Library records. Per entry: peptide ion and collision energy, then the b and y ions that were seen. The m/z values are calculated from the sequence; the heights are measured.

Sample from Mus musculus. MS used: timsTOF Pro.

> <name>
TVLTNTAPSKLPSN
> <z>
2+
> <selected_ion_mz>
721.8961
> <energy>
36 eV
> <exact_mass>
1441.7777
ProductMz	RelativeIntensity	assignment
742.409	100	y7
430.230	90	y4
813.446	68	y8
314.207	53	b3
317.146	47	y3
630.346	47	b6
798.436	47	b8
1028.537	40	y10
645.357	37	y6
914.494	35	y9
415.255	34	b4
701.383	34	b7
558.325	31	y5
529.298	8	b5

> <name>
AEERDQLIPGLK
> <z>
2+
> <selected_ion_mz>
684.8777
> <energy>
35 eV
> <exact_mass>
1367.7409
ProductMz	RelativeIntensity	assignment
842.400	100	b7
414.271	99	y4
729.316	69	b6
527.355	67	y5
317.218	64	y3
955.484	63	b8
883.525	46	y8

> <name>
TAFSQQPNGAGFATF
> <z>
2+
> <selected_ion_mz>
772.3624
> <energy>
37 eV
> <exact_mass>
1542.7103
ProductMz	RelativeIntensity	assignment
320.160	100	b3
1002.464	96	b10
670.320	79	y7
881.415	76	y9
535.251	66	b5
931.427	66	b9
1059.485	52	b11
663.310	46	b6
613.298	40	y6
338.171	37	y3
542.261	36	y5
1009.474	28	y10

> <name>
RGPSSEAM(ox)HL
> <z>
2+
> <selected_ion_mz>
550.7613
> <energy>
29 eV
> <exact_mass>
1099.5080
ProductMz	RelativeIntensity	assignment
485.247	100	b5
832.362	100	b8
685.326	91	b7
487.233	88	y4
614.289	86	b6
703.308	86	y6
887.393	82	y8
969.421	67	b9

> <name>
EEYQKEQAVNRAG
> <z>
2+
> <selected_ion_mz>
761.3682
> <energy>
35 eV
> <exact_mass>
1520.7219
ProductMz	RelativeIntensity	assignment
516.289	100	y5
678.309	89	b5
844.427	64	y8
1006.448	63	b8
587.326	49	y6
417.220	46	y4
972.522	40	y9

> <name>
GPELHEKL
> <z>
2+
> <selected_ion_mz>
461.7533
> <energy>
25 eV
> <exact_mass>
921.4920
ProductMz	RelativeIntensity	assignment
768.425	100	y6
639.382	94	y5
526.298	65	y4
791.405	58	b7
534.267	57	b5
397.208	51	b4
663.310	46	b6
389.239	33	y3
865.478	25	y7

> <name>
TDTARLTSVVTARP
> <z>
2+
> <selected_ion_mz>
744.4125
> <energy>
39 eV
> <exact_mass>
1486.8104
ProductMz	RelativeIntensity	assignment
545.268	100	b5
830.473	96	y8
444.257	95	y4
846.432	82	b8
945.500	82	b9
642.393	55	y6
729.425	53	y7
1044.568	47	b10
943.557	29	y9
1099.658	15	y10

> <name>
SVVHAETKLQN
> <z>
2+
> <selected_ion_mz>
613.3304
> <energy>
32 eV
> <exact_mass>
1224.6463
ProductMz	RelativeIntensity	assignment
1039.553	100	y9
623.315	78	b6
940.485	74	y8
852.457	73	b8
732.389	72	y6
965.541	67	b9
603.346	62	y5
494.272	59	b5
502.298	53	y4
374.203	44	y3
803.426	38	y7
1093.600	38	b10
423.235	29	b4
724.362	11	b7

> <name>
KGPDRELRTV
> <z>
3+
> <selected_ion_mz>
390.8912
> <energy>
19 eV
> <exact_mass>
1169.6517
ProductMz	RelativeIntensity	assignment
521.786	100	y9²⁺
387.235	45	y6²⁺
488.319	27	y4
398.203	24	b4
493.275	24	y8²⁺
375.235	22	y3
617.362	18	y5

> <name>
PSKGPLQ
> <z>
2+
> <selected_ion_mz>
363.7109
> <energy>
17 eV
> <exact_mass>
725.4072
ProductMz	RelativeIntensity	assignment
629.362	100	y6
414.235	76	y4
313.187	64	b3
580.345	63	b6
357.213	46	y3
542.330	32	y5
370.208	30	b4